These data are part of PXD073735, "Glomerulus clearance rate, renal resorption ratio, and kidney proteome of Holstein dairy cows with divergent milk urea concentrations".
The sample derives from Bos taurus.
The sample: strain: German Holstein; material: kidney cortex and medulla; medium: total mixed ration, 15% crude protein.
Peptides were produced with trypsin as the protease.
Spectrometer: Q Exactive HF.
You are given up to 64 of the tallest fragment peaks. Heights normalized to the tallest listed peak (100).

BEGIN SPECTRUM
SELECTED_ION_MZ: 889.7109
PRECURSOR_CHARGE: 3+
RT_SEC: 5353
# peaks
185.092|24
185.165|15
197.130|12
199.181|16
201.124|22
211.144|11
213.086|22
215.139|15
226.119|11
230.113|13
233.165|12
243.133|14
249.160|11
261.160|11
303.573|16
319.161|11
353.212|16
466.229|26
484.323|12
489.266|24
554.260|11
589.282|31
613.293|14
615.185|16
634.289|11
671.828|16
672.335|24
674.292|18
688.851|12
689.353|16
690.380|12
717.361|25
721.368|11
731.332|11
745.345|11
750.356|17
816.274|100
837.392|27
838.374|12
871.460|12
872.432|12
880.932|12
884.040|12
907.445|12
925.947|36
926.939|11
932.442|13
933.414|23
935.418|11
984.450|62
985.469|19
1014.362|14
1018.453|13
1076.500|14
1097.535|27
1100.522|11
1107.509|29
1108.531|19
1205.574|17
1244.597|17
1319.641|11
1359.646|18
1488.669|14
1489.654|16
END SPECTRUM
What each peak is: 984.450 (y8) | 1097.535 (y9) | 837.392 (y7) | 466.229 (y4) | 933.414 (y15^2+) | 213.086 (b2-NH3) | 1359.646 (y11) | 750.356 (y6) | 1244.597 (y10) | 615.185 (b6-NH3) | 1488.669 (y12) | 613.293 (y5) | 1014.362 (b10-H2O) | 1018.453 (y17^2+) | 230.113 (b2) | 884.040 (precursor-NH3^3+) | 319.161 (y3)
Candidate peptides:
#1 QTGDDDAVDDFEDFIFSHFFGDK (prob. 0.99)
Elemental formula: C120H159N27O43
Calculated mass: 2666.1085 Da
Precursor mass error: +0.9 ppm
Share of listed intensity explained: 30%
Bond coverage: 13 of 22
From protein: Pre-B-cell leukemia transcription factor-interacting protein 1 (PBXIP1, A6QLY7)
Location: 675-697
Residues whose order the peaks leave open: Q1-T2, G3-D6, A7-V8, D9-F11, G21-K23